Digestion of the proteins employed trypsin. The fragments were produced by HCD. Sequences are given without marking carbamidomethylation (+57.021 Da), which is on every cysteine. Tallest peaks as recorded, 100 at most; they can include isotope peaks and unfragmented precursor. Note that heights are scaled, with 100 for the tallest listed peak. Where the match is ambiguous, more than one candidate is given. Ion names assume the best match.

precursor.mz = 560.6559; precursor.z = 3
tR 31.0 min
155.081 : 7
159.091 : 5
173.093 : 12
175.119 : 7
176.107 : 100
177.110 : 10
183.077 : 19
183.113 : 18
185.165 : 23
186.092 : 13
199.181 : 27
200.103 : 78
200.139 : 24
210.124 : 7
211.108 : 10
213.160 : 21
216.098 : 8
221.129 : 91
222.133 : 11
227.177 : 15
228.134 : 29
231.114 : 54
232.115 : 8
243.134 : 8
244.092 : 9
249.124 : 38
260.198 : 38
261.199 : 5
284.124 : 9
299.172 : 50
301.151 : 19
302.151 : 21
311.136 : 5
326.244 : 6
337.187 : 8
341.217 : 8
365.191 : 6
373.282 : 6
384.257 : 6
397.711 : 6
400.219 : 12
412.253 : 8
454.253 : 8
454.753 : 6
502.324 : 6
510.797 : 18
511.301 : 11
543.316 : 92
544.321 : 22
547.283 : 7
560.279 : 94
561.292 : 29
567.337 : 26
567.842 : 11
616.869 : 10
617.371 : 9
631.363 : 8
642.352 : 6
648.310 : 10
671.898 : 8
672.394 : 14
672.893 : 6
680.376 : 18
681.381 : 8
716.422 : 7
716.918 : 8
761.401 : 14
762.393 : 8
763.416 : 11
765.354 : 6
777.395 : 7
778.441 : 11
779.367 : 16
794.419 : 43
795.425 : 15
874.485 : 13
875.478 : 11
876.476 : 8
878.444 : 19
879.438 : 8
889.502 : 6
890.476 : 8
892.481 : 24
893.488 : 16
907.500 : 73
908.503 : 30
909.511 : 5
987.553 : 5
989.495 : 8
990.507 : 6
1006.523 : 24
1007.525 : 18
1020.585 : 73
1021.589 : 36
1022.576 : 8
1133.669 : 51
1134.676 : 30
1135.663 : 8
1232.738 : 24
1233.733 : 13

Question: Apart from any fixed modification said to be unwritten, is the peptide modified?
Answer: Negative.

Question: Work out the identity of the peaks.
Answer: {"260.198": "y2 +IK", "543.316": "y5 +PGE", "680.376": "y6 +H", "794.419": "y7 +N", "397.711": "y7 2+", "907.500": "y8 +L", "454.253": "y8 2+", "1020.585": "y9 +I", "510.797": "y9 2+", "1133.669": "y10 +I", "567.337": "y10 2+", "1232.738": "y11 +V", "616.869": "y11 2+", "716.422": "y13 2+ +AQ", "249.124": "b2 +FT", "547.283": "b5 +AQV", "777.395": "y7-NH3", "889.502": "y8-H2O", "890.476": "y8-NH3", "671.898": "y12-H2O 2+", "672.394": "y12-NH3 2+", "231.114": "b2-H2O", "302.151": "b3-H2O", "221.129": "a2", "155.081": "internal PG", "173.093": "internal TA", "185.165": "internal VI-CO", "199.181": "internal II-CO", "200.103": "internal AQ", "200.139": "internal QV-CO", "213.160": "internal VI", "227.177": "internal II", "228.134": "internal QV", "243.134": "internal EI", "284.124": "internal PGE", "299.172": "internal AQV", "301.151": "internal TAQ", "326.244": "internal VII", "341.217": "internal QVI", "365.191": "internal LNH", "400.219": "internal TAQV", "412.253": "internal AQVI", "222.133": "a2 isotope", "232.115": "b2-H2O isotope", "261.199": "y2 isotope", "454.753": "y8 2+ isotope", "511.301": "y9 2+ isotope", "544.321": "y5 isotope", "567.842": "y10 2+ isotope", "617.371": "y11 2+ isotope", "672.893": "y12-NH3 2+ isotope", "681.381": "y6 isotope", "716.918": "y13 2+ isotope", "795.425": "y7 isotope", "908.503": "y8 isotope", "909.511": "y8 2nd isotope", "1021.589": "y9 isotope", "1134.676": "y10 isotope", "1233.733": "y11 isotope"}

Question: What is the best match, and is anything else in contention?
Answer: FTAQVIILNHPGEIK [very high]

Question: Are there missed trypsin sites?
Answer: None.

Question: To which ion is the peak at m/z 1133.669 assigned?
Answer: The signal at m/z 1133.669 corresponds to y10, namely the last 10 residues (IILNHPGEIK), charge 1+.

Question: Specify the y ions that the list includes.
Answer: y2, y5, y6, y7, y8, y9, y10, y11 and y13.